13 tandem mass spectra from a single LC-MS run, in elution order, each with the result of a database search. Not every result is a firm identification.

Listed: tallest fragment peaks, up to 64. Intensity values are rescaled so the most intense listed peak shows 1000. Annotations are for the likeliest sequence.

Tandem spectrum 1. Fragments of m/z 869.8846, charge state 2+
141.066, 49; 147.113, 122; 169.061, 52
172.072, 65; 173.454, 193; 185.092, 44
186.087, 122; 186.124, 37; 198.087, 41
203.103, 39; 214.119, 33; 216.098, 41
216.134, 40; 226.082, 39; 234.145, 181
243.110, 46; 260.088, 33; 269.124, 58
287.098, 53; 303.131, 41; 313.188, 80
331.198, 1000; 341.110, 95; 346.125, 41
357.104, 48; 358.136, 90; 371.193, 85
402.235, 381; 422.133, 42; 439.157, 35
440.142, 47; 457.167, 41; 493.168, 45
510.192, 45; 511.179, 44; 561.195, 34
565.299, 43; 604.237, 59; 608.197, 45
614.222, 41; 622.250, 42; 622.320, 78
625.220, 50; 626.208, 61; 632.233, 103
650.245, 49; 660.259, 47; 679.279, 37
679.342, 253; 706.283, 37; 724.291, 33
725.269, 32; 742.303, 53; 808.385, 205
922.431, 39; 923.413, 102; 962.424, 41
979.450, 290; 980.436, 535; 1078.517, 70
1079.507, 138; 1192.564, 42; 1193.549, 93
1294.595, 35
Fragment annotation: {"147.113": "y(1)", "234.145": "y(2)", "331.198": "y(3)", "402.235": "y(4)", "565.299": "y(5)", "622.320": "y(6)", "679.342": "y(7)", "808.385": "y(8)", "923.413": "y(9)", "980.436": "y(10)", "1079.507": "y(11)", "1193.549": "y(12)", "1294.595": "y(13)", "186.087": "b(2)", "243.110": "b(3)", "358.136": "b(4)", "660.259": "b(7)", "216.134": "y(2)-H2O", "313.188": "y(3)-H2O", "962.424": "y(10)-H2O", "169.061": "b(2)-NH3", "226.082": "b(3)-NH3", "341.110": "b(4)-NH3", "742.303": "b(8)-NH3", "172.072": "int. NG", "185.092": "int. PS", "186.124": "int. NV-CO", "198.087": "int. TN-H2O", "214.119": "int. NV", "216.098": "int. TN", "260.088": "int. GDS", "287.098": "int. NGD", "303.131": "int. STN"}
Interpretation: ANGDSTNVGN[Deamidated]EGGYAPSK (95%)
Precursor neutral mass: 1737.755 Da

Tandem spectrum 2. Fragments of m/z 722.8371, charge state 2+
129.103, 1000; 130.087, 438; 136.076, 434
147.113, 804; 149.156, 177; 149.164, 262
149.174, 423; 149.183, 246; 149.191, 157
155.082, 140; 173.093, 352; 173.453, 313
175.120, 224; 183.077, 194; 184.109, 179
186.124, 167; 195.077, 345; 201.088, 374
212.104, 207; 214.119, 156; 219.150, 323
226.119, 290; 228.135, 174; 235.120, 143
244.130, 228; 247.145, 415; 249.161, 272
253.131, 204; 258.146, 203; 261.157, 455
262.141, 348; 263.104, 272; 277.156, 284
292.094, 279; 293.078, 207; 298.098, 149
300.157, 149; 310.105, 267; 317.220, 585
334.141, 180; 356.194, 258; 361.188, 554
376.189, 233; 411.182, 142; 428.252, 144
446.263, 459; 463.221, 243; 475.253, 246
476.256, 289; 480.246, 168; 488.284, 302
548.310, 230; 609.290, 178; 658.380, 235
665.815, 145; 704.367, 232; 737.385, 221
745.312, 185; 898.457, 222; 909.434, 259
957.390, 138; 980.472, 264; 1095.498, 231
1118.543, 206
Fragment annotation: {"147.113": "y(1)", "261.157": "y(2)", "488.284": "y(4)", "898.457": "y(7)", "1118.543": "y(9)", "665.815": "y(11)^2", "212.104": "b(2)", "957.390": "b(8)", "129.103": "y(1)-H2O", "130.087": "y(1)-NH3", "244.130": "y(2)-NH3", "195.077": "b(2)-NH3", "310.105": "b(3)-NH3", "184.109": "a(2)", "411.182": "int. C[Carbamidomethyl]HI", "136.076": "imm. Y"}
Interpretation: NPN[Deamidated]GYC[Carbamidomethyl]HINLNK (99%)
Precursor neutral mass: 1443.660 Da

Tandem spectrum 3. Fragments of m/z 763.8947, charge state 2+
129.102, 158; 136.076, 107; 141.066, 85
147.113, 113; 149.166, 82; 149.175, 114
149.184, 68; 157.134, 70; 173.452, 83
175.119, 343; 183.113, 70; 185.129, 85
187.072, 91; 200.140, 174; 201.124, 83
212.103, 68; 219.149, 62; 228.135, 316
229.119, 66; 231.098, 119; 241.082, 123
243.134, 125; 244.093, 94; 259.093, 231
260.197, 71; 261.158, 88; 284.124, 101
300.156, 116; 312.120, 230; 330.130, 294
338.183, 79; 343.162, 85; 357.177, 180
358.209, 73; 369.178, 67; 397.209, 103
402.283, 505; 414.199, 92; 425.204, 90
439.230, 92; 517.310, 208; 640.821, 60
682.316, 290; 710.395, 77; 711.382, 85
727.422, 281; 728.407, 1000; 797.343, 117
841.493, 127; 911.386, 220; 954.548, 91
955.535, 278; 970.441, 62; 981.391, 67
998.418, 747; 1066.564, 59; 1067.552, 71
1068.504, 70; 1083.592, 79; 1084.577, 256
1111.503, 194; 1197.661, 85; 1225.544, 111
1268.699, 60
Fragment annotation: {"175.119": "y(1)", "402.283": "y(3)", "517.310": "y(4)", "728.407": "y(6)", "841.493": "y(7)", "955.535": "y(8)", "1084.577": "y(9)", "1197.661": "y(10)", "1268.699": "y(11)", "259.093": "b(2)", "330.130": "b(3)", "711.382": "y(6)-NH3", "1066.564": "y(9)-H2O", "1067.552": "y(9)-NH3", "241.082": "b(2)-H2O", "312.120": "b(3)-H2O", "425.204": "b(4)-H2O", "231.098": "a(2)", "157.134": "int. AI-CO", "185.129": "int. AI", "200.140": "int. NI-CO", "212.103": "int. PN", "228.135": "int. NI", "243.134": "int. IE", "244.093": "int. EN", "357.177": "int. IEN", "439.230": "int. NIPN"}
Interpretation: EEAIENIPNN[Deamidated]VKR (50%); EEALENIPNN[Deamidated]VKR (50%)
Precursor neutral mass: 1525.775 Da

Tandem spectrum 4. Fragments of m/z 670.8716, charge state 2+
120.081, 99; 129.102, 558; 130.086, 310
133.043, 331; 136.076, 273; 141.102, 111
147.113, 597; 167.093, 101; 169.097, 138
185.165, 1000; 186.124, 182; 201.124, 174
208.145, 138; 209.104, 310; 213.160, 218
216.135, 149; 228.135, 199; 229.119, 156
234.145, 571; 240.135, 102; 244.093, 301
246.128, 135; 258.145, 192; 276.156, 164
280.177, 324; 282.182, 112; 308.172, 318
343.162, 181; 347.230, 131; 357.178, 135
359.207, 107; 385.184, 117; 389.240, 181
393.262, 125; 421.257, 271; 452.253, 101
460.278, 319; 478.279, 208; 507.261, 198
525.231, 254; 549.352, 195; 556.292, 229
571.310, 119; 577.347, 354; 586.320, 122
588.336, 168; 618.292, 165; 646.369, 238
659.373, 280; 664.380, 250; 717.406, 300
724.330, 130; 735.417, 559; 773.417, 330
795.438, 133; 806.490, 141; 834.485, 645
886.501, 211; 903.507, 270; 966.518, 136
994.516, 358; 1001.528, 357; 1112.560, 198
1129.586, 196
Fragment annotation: {"147.113": "y(1)", "234.145": "y(2)", "347.230": "y(3)", "507.261": "y(4)", "308.172": "b(2)", "421.257": "b(3)", "478.279": "b(4)", "577.347": "b(5)", "664.380": "b(6)", "735.417": "b(7)", "834.485": "b(8)", "994.516": "b(9)", "129.102": "y(1)-H2O", "130.086": "y(1)-NH3", "216.135": "y(2)-H2O", "646.369": "b(6)-H2O", "717.406": "b(7)-H2O", "359.207": "b(7)-H2O^2", "167.093": "a(1)", "280.177": "a(2)", "393.262": "a(3)", "549.352": "a(5)", "806.490": "a(8)", "966.518": "a(9)", "240.135": "int. VSA-H2O", "258.145": "int. VSA", "133.043": "imm. C(cam)"}
Interpretation: H[Carbamidomethyl]LLGVSAVC[Carbamidomethyl]ISK (40%); [Carbamidomethyl]-HLLGVSAVC[Carbamidomethyl]ISK (30%); anything else (30%)
Precursor neutral mass: 1339.729 Da

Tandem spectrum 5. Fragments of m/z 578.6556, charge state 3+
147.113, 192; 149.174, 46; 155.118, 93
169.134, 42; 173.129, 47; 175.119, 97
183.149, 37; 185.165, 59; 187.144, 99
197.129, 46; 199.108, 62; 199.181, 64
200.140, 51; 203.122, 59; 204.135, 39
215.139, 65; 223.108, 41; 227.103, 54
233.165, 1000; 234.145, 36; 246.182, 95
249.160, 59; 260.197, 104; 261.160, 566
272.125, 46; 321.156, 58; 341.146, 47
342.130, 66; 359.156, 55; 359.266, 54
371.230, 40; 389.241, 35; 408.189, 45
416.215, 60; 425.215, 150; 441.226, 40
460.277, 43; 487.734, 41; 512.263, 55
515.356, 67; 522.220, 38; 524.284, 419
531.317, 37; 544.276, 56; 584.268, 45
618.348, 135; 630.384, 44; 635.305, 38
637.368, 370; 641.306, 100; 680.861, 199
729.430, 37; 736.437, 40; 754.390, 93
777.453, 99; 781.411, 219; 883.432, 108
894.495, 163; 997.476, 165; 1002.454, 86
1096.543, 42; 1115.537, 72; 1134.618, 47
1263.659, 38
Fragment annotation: {"147.113": "y(1)", "246.182": "y(2)", "359.266": "y(3)", "515.356": "y(5)", "630.384": "y(6)", "777.453": "y(7)", "1134.618": "y(10)", "1263.659": "y(11)", "680.861": "y(12)^2", "261.160": "b(2)", "544.276": "b(9)-NH3^2", "233.165": "a(2)", "272.125": "int. N[Deamidated]GV", "342.130": "int. PED", "584.268": "int. PEDNK"}
Interpretation: IFLPEDNKFN[Deamidated]GVLVK (99%)
Precursor neutral mass: 1732.945 Da

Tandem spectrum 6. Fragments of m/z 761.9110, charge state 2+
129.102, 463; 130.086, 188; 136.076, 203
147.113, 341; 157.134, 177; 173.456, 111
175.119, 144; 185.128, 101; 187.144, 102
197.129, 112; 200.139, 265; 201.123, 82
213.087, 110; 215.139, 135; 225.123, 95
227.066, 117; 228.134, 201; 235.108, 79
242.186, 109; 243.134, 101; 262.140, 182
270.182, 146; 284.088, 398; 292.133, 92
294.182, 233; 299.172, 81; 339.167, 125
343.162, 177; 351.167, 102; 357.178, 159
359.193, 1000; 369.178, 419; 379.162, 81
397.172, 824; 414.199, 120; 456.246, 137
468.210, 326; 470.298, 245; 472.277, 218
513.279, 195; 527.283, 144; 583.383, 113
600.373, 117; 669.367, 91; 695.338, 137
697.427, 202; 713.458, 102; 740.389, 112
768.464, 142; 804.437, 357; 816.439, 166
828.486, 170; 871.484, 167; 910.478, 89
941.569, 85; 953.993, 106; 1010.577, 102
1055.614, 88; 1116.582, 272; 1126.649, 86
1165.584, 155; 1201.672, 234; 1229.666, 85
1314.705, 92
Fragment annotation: {"147.113": "y(1)", "262.140": "y(2)", "359.193": "y(3)", "472.277": "y(4)", "600.373": "y(5)", "713.458": "y(6)", "828.486": "y(7)", "941.569": "y(8)", "1055.614": "y(9)", "1126.649": "y(10)", "227.066": "b(2)", "284.088": "b(3)", "397.172": "b(4)", "468.210": "b(5)", "695.338": "b(7)", "129.102": "y(1)-H2O", "130.086": "y(1)-NH3", "379.162": "b(4)-H2O", "369.178": "a(4)", "299.172": "int. LAN", "339.167": "int. N[Ammonia-loss]GLA", "343.162": "int. NID", "414.199": "int. ANID", "456.246": "int. NIDI", "470.298": "int. IDIK"}
Interpretation: EN[Ammonia-loss]GLANIDIKIPDK (70%); anything else (30%)
Precursor neutral mass: 1521.807 Da

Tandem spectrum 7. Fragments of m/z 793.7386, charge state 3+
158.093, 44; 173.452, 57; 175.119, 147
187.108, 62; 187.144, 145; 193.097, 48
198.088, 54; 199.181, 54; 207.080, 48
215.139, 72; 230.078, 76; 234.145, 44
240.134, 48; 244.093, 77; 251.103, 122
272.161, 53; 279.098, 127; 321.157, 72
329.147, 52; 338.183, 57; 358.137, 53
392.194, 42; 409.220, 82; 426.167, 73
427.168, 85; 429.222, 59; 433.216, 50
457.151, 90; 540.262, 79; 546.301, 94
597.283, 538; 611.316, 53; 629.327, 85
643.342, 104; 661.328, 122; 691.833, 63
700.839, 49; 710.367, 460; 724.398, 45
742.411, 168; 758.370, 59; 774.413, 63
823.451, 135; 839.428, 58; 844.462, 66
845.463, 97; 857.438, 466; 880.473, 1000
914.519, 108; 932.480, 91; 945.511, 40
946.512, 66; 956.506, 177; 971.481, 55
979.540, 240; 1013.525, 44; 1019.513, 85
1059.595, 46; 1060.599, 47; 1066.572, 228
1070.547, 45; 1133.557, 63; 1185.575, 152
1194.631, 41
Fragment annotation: {"175.119": "y(1)", "338.183": "y(2)", "409.220": "y(3)", "540.262": "y(4)", "597.283": "y(5)", "710.367": "y(6)", "823.451": "y(7)", "880.473": "y(8)", "979.540": "y(9)", "1066.572": "y(10)", "1194.631": "y(11)", "329.147": "b(3)", "629.327": "b(6)", "742.411": "b(7)", "857.438": "b(8)", "429.222": "b(8)^2", "956.506": "b(9)", "1013.525": "b(10)", "1070.547": "b(11)", "1185.575": "b(12)", "700.839": "b(14)^2", "158.093": "y(1)-NH3", "321.157": "y(2)-NH3", "392.194": "y(3)-NH3", "611.316": "b(6)-H2O", "724.398": "b(7)-H2O", "839.428": "b(8)-H2O", "691.833": "b(14)-H2O^2", "187.108": "a(2)", "187.144": "int. TI-CO", "215.139": "int. TI", "230.078": "int. DN", "244.093": "int. DQ", "272.161": "int. GTI", "358.137": "int. GGDQ"}
Interpretation: VDNK[Methyl]GTIDVGGDQSVGILGMAYR (85%); anything else (15%)
Precursor neutral mass: 2378.194 Da

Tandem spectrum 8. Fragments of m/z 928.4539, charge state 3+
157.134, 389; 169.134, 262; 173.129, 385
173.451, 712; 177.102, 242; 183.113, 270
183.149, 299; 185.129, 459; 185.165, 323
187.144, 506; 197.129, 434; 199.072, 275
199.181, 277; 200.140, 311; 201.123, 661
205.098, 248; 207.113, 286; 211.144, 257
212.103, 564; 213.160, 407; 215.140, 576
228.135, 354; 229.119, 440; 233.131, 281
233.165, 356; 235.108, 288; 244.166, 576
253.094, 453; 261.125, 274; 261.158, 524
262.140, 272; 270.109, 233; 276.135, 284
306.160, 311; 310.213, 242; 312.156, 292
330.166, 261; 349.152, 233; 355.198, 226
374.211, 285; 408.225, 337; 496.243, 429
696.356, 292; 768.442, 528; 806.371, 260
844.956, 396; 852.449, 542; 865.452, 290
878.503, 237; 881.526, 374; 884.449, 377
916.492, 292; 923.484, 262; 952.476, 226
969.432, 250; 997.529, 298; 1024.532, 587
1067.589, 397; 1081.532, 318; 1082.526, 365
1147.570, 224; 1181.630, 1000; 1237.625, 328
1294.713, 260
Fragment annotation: {"262.140": "y(2)", "496.243": "y(4)", "696.356": "y(6)", "852.449": "y(8)", "923.484": "y(9)", "1024.532": "y(10)", "205.098": "b(2)", "177.102": "a(2)"}
Interpretation: GFMIGTTSNFVDYPNITAGVTVAYDK with an M+2 precursor (75%); GFMIGTTSN[Deamidated]FVDYPNITAGVTVAYDK with an M+1 precursor (5%); anything else (20%)
Precursor neutral mass: 2782.340 Da (M+2 peak)

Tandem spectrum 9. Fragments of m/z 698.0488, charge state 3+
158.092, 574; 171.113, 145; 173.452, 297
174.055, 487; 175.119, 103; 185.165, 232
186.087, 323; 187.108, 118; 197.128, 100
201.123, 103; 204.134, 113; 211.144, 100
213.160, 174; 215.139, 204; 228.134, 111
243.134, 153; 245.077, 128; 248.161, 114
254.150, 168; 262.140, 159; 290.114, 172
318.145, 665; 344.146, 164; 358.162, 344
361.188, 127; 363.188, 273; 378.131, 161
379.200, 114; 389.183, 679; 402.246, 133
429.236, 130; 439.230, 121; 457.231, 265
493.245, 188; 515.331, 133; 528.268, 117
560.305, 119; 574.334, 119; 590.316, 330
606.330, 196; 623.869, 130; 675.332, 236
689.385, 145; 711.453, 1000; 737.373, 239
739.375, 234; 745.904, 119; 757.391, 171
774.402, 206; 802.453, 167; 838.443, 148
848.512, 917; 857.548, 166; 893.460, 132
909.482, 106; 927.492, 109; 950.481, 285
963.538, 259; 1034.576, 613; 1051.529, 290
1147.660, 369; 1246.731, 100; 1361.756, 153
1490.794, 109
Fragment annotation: {"175.119": "y(1)", "515.331": "y(4)", "848.512": "y(7)", "963.538": "y(8)", "171.113": "b(2)", "739.375": "b(13)^2", "838.443": "b(15)^2", "158.092": "y(1)-NH3", "893.460": "b(16)-H2O^2", "950.481": "b(17)-NH3^2"}
Interpretation: GLINPKTEKM[Oxidation]DYAVVQLR with an M+1 precursor (75%); anything else (25%)
Precursor neutral mass: 2091.125 Da (M+1 peak)

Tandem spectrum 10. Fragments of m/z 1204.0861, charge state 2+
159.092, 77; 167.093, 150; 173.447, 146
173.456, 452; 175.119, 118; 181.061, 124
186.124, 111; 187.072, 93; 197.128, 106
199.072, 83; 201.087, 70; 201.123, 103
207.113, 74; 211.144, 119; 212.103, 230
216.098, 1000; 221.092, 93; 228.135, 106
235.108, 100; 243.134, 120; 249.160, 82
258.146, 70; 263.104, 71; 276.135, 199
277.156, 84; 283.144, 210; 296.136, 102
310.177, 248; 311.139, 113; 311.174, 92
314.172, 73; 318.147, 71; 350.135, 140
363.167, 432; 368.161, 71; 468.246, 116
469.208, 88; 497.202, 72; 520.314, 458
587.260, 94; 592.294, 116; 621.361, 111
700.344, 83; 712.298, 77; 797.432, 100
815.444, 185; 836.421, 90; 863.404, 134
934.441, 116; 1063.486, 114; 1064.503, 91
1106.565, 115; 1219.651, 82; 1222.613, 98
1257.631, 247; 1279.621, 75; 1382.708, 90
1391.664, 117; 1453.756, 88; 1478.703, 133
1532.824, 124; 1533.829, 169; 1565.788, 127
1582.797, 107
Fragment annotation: {"310.177": "y(2)", "520.314": "y(4)", "621.361": "y(5)", "815.444": "y(6)", "1106.565": "y(8)", "1219.651": "y(9)", "1382.708": "y(10)", "1453.756": "y(11)", "1582.797": "y(12)", "216.098": "b(2)", "363.167": "b(3)", "712.298": "b(6)", "797.432": "y(6)-H2O", "199.072": "b(2)-NH3", "314.172": "int. IEA", "350.135": "int. YGE", "368.161": "int. FYG", "497.202": "int. FYGE", "587.260": "int. YQH[Carbamidomethyl]T"}
Interpretation: SQFYGEIEAYLYQH[Carbamidomethyl]TPLYK (90%)
Precursor neutral mass: 2406.158 Da

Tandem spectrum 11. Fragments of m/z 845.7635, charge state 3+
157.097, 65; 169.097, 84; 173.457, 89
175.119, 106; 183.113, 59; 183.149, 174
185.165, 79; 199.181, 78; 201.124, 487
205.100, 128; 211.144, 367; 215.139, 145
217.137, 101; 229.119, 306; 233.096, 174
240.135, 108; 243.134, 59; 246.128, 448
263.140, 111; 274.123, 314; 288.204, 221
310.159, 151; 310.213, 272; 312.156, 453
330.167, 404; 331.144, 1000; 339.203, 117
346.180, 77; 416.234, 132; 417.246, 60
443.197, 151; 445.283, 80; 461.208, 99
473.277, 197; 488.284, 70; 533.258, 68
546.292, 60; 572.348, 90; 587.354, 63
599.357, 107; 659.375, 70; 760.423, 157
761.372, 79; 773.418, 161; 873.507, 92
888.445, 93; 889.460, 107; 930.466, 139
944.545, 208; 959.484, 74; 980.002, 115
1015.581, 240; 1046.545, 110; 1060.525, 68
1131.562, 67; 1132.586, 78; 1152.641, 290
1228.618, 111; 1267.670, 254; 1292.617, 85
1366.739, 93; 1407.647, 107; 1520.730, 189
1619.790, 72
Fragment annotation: {"533.258": "y(4)", "761.372": "y(6)", "889.460": "y(7)", "1132.586": "y(10)", "1292.617": "y(11)", "1407.647": "y(12)", "1520.730": "y(13)", "1619.790": "y(14)", "1046.545": "y(18)^2", "274.123": "b(2)", "331.144": "b(3)", "246.128": "a(2)", "310.213": "int. PLV", "473.277": "int. PLVY", "572.348": "int. PLVYV"}
Interpretation: C[Carbamidomethyl]LGIPLVYVLN[Deamidated]C[Carbamidomethyl]SGVKLDEQEK (99%)
Precursor neutral mass: 2534.269 Da

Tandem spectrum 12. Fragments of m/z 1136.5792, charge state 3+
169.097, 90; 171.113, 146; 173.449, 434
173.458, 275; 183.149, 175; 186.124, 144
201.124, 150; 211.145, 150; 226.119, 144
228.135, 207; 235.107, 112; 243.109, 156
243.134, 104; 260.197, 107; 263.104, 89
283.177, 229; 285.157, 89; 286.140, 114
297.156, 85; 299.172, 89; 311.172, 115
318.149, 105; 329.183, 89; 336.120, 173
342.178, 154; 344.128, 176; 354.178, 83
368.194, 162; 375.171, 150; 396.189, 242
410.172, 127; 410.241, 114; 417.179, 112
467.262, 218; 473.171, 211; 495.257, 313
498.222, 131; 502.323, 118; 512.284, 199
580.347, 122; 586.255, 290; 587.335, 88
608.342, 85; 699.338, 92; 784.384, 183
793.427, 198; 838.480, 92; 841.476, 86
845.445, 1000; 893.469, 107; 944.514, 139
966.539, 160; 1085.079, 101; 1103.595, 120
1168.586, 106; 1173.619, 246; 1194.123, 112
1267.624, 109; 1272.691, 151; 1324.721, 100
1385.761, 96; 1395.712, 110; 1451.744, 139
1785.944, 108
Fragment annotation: no assignments
Interpretation: not identified
Precursor neutral mass: 3406.716 Da

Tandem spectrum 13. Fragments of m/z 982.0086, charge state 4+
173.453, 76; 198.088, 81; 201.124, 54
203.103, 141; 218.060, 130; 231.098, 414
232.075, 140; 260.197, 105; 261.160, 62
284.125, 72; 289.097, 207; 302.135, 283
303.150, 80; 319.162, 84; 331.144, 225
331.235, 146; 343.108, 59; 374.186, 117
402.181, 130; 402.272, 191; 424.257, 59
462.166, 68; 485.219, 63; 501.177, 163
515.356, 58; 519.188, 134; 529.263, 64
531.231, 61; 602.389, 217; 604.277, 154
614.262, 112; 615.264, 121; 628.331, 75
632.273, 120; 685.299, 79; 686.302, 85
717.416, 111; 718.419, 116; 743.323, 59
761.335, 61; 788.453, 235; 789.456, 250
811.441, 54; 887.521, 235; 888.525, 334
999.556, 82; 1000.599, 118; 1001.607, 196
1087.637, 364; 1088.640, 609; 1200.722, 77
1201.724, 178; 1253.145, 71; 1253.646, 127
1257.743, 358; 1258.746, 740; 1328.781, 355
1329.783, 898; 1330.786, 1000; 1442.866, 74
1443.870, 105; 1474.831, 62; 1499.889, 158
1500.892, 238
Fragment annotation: no assignments
Interpretation: unidentified
Precursor neutral mass: 3924.005 Da

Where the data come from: The sample originates from Fusobacterium nucleatum subsp. nucleatum ATCC 23726. Conditions of this sample: strain: ATCC 23726; material: cells; genome: NZ_CP028109.1. Digest: trypsin. Mass spectrometer: Orbitrap Fusion. Fragmentation method: HCD.